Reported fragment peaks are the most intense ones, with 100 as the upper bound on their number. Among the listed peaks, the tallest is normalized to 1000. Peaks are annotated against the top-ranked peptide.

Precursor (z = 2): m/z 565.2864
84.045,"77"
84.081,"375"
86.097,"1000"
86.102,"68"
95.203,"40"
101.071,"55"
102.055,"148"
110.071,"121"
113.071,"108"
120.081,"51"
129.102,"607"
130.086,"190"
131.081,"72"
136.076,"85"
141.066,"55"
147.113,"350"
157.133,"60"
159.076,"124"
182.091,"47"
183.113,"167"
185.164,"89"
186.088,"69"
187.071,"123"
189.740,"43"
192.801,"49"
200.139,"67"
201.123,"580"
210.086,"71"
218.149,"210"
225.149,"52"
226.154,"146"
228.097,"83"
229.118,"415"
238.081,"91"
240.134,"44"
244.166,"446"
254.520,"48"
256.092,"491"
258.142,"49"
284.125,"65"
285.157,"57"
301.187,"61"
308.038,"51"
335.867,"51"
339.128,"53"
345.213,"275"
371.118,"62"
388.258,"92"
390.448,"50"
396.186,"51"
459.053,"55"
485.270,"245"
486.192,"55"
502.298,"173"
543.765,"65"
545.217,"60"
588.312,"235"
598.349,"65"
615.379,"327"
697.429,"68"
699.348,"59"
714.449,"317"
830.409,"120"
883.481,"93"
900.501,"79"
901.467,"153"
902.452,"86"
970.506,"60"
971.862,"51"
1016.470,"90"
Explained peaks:
y1	147.113
y2	244.166
y3	345.213
y5	588.312
y7	830.409
y9	1016.470
b2	229.118
y1-H2O	129.102
y1-NH3	130.086
y2-H2O	226.154
y6-NH3	699.348
b4-H2O	396.186
a2	201.123
Q-NH3 immonium	84.045
K-NH3 immonium	84.081
L/I immonium	86.097
Q immonium	101.071
Top hit: LDANQGWTPK
Est. probability: 0.99
Calculated monoisotopic mass: 1128.5564 Da
Precursor error: +1.7 ppm
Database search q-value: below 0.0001
From protein: Dipeptide epimerase (BATR1942_04175, A0ABN3Z702)
Position in protein: 190-199
Protein's organism: Bacillus atrophaeus
Observed mass: 1128.558 Da
Stretches of unproven order: N4-Q5, G6-W7

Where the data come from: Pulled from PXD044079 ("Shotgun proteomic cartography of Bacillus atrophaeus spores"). Sample species: Bacillus atrophaeus ATCC 9372. The digesting enzyme was trypsin. Acquisition instrument: Q Exactive HF.